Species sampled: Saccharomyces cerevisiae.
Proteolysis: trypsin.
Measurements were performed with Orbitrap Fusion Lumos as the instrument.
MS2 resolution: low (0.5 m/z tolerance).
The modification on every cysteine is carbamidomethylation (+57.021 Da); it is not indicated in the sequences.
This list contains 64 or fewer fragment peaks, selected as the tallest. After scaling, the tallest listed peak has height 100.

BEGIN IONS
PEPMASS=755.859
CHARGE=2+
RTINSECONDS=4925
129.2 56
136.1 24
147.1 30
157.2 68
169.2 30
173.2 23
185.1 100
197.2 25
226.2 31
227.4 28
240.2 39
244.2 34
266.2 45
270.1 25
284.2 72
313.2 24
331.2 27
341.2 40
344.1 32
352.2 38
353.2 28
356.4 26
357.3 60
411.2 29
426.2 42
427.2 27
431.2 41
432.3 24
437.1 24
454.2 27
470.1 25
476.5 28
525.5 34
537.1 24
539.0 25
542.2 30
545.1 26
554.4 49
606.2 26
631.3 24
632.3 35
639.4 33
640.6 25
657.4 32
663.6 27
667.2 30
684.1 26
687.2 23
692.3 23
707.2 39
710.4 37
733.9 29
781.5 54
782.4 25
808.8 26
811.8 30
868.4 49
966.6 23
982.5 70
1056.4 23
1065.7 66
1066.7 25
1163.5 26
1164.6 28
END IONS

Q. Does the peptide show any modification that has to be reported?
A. Yes, it carries oxidation on M4 and phosphorylation on S11.

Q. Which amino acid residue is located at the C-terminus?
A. K (lysine).

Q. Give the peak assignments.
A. 129.2: y1-H2O, 147.1: y1, 157.2: a2, 185.1: b2, 266.2: b3-H2O, 284.2: b3, 357.3: y3, 426.2: y4-H3PO4, 431.2: b4, 545.1: b5, 632.3: b6, 639.4: y6-H3PO4, 663.6: y13-H3PO4++ or y12++, 707.2: p-H3PO4++, 710.4: y7-H3PO4, 781.5: y8-H3PO4, 782.4: y8-H3PO4 M+1, 868.4: y9-H3PO4, 966.6: y9, 982.5: y10-H3PO4

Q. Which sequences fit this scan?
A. SPVM(+15.99)NSAANVS(+79.97)PLK, confident, 99%

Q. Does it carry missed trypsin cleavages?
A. Zero missed sites.